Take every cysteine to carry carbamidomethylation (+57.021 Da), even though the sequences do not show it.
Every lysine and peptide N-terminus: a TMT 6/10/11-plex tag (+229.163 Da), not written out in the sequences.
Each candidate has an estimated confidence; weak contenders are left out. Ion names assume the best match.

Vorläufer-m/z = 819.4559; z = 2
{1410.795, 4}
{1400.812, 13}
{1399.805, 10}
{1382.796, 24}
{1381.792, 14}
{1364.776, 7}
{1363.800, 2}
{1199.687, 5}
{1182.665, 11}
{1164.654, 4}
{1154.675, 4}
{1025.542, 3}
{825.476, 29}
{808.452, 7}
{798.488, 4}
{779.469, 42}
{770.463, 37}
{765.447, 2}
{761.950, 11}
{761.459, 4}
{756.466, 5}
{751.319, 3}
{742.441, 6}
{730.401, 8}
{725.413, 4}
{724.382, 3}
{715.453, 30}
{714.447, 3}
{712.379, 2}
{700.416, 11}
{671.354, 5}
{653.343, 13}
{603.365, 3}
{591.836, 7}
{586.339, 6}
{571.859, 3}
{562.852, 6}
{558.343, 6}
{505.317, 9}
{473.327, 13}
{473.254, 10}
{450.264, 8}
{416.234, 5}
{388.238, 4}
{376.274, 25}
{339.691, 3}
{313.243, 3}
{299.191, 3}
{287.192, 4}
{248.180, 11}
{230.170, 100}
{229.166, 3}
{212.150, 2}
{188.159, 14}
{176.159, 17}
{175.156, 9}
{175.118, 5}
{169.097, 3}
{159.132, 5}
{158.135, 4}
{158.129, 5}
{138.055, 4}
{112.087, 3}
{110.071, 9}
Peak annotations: y1+ = 376.274, y2+ = 505.317, y4+ = 715.453, b1+ = 287.192, b2+ = 416.234, b3+ = 473.254, b4+ = 586.339, b5+ = 742.441, y5-H3PO4+ = 798.488, y8-H3PO4++ = 562.852, b5-NH3+ = 725.413, b6-H3PO4+ = 825.476, b9-H3PO4+ = 1164.654, a2+ = 388.238, a4+ = 558.343, a5+ = 714.447, parent-H3PO4++ = 770.463, imm(R-NH3) = 112.087, whole tag = 230.170
Sequence: GEGIRT(ph)PLEK [confident, 99%]
PTMs: phosphorylation on T6; Bonds covered: 8 of 9; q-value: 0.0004; Source protein: Chromodomain-helicase-DNA-binding protein 3 (CHD3, Q12873); Taxon: Homo sapiens; Order taken from the database: P7-L8

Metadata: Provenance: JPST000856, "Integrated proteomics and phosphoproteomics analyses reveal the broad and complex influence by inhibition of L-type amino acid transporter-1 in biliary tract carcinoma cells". The specimen is from Homo sapiens. Recorded for this sample: strain: KKU-100; material: biliary tract cancer cells; extract: IMAC phosphopeptide enrichment. Protein cleavage by trypsin. Measured on Q Exactive.